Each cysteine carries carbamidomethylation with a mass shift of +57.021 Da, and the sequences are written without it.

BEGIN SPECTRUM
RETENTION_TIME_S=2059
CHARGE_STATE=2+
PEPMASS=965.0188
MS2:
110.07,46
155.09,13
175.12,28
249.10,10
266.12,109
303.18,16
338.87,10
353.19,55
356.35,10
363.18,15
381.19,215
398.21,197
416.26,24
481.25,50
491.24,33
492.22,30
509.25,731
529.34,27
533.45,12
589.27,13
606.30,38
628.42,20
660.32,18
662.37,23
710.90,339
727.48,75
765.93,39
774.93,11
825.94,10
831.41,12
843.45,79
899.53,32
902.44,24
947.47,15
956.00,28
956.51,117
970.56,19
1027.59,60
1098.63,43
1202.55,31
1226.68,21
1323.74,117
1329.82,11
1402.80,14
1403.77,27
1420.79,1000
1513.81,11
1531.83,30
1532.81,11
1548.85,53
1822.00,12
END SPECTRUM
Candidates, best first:
1. SGVHQPPQAGAGDVVLLQR, 0.99
Formula: C83H137N27O26 | Theoretical neutral mass: 1928.0228 Da | Intensity explained: 91% | Bond coverage: 15 of 18 | Order not fixed by the main ion series: S1-V3, G12-D13
Peaks accounted for: 110.07 is immonium H, 175.12 is y1, 266.12 is int HQ, 303.18 is y2, 353.19 is a4, 363.18 is b4-H2O, 381.19 is b4, 416.26 is y3, 481.25 is a5, 491.24 is b5-H2O, 492.22 is b5-NH3, 509.25 is b5, 529.34 is y4, 589.27 is b6-NH3, 606.30 is b6, 628.42 is y5, 662.37 is y13++, 710.90 is y14++, 727.48 is y6, 765.93 is y15-H2O++, 774.93 is y15++, 831.41 is b8, 843.45 is y16++, 899.53 is y8, 956.00 is p-H2O++, 956.51 is p-NH3++, 970.56 is y9, 1027.59 is y10, 1098.63 is y11, 1202.55 is b13, 1226.68 is y12, 1323.74 is y13, 1403.77 is y14-NH3, 1420.79 is y14, 1531.83 is y15-NH3, 1548.85 is y15

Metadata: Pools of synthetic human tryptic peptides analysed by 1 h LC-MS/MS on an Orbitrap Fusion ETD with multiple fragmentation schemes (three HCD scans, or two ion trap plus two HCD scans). Sample details: run type: standard. Fragmentation was carried out by HCD. The peptides are synthetic standards.